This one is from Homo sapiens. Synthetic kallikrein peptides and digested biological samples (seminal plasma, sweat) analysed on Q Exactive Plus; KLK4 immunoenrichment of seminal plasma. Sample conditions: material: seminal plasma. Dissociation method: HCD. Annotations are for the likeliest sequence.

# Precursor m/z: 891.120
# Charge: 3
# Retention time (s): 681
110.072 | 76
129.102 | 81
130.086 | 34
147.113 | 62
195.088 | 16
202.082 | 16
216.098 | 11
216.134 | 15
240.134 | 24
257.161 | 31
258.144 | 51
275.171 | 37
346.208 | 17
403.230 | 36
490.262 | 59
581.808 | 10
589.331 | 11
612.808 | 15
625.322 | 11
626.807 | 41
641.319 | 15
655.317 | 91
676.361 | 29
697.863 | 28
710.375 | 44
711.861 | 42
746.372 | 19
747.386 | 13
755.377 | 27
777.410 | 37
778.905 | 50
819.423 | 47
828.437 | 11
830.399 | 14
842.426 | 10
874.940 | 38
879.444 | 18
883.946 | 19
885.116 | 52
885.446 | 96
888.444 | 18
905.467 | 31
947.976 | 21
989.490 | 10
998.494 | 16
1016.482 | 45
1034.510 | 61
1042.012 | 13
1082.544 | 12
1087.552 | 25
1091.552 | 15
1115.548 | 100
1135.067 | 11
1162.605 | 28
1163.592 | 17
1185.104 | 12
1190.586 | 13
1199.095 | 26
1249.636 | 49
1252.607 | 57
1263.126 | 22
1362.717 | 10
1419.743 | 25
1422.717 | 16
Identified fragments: 1115.548 = b9; 885.446 = precursor-NH3^3+; 655.317 = b11^2+; 129.102 = y1-H2O; 110.072 = imm. H; 147.113 = y1; 1034.510 = y10; 490.262 = y5; 1252.607 = b10; 885.116 = precursor-H2O^3+; 258.144 = y2-NH3; 778.905 = y15^2+; 1249.636 = y12; 819.423 = b14^2+; 1016.482 = b8; 710.375 = y14^2+; 711.861 = b12^2+; 626.807 = b10^2+; 874.940 = b15-H2O^2+; 275.171 = y2; 777.410 = y8; 403.230 = y4; 130.086 = y1-NH3; 905.467 = y9; 257.161 = y2-H2O; 676.361 = y7; 1162.605 = y11; 755.377 = b13^2+; 1199.095 = b22^2+; 1087.552 = a9; 1419.743 = y14; 1263.126 = b23^2+; 947.976 = b16^2+; 746.372 = b13-H2O^2+; 883.946 = b15^2+; 888.444 = y9-NH3; 346.208 = y3; 998.494 = b17^2+; 202.082 = b2; 1422.717 = b12; 195.088 = internal-HG; 216.134 = internal-SK; 1091.552 = b19^2+; 830.399 = b7; 1190.586 = b22-NH3^2+; 1042.012 = b18^2+; 1185.104 = y21^2+; 1082.544 = b19-H2O^2+; 625.322 = y12^2+; 589.331 = y6; 828.437 = y16^2+; 1135.067 = b20^2+; 216.098 = internal-NT; 1362.717 = y13; 989.490 = b17-H2O^2+; 581.808 = y11^2+
Suggested sequence: SNTEERLWVHGLSKEQTSVSGAQK
Confidence in the match: 99%
Runners-up: none close
Molecular formula: C113H183N35O40 | Theoretical neutral mass: 2670.3362 Da | Matched intensity: 93% | Bond coverage: 19 of 23 | Organism: Homo sapiens | Measured neutral mass: 2670.338 Da